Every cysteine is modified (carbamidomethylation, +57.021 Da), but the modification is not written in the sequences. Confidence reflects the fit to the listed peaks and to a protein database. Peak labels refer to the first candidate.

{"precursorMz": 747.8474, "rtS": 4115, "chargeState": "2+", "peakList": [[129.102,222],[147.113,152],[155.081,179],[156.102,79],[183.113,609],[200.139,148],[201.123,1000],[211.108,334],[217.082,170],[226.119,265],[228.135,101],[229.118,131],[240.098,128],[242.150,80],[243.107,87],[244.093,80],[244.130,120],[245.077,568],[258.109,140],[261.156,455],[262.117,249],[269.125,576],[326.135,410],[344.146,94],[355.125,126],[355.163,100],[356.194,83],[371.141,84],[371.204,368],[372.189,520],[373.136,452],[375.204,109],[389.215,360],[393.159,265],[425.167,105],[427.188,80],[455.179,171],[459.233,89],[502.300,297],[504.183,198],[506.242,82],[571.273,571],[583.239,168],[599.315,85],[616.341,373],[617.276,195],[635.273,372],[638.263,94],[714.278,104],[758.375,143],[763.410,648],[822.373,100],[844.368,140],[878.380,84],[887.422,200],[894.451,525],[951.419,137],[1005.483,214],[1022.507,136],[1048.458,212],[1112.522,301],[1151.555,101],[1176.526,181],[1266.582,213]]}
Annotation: {"147.113": "y1", "261.156": "y2", "389.215": "y3", "502.300": "y4", "616.341": "y5", "763.410": "y6", "894.451": "y7", "1022.507": "y8", "1151.555": "y9", "1266.582": "y10", "229.118": "b2", "344.146": "b3", "129.102": "y1-H2O", "244.130": "y2-NH3", "371.204": "y3-H2O", "372.189": "y3-NH3", "599.315": "y5-NH3", "1005.483": "y8-NH3", "211.108": "b2-H2O", "326.135": "b3-H2O", "455.179": "b4-H2O", "583.239": "b5-H2O", "714.278": "b6-H2O", "201.123": "a2", "200.139": "internal NI-CO", "217.082": "internal DE-CO", "228.135": "internal NI", "240.098": "internal EQ-H2O", "242.150": "internal IQ", "243.107": "internal QN", "245.077": "internal DE", "258.109": "internal EQ", "262.117": "internal FN", "355.125": "internal DEQ-H2O", "356.194": "internal NIQ", "373.136": "internal DEQ", "375.204": "internal FNI", "393.159": "internal MFN", "506.242": "internal MFNI"}
Call: EVDEQMFNIQNK
Match confidence: high, 99%
Modifications: none | Theoretical neutral mass: 1493.6820 Da | Backbone bonds with an ion: 10 of 11 | Protein match: Tubulin beta chain (g.25578, A0A1B6G3H2) | Position in protein: 325-336 | Precursor neutral mass: 1493.680 Da | Order not shown by the fragments: E1-V2

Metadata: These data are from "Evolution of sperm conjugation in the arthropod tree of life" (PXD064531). Experimental condition: organism: Cuerna striata; material: spermatostyles (pooled from several males); extract: SDS-PAGE gel slice, in-gel tryptic digest; fraction: gel slice 3. Protease used: trypsin. Which instrument? Orbitrap Fusion Lumos.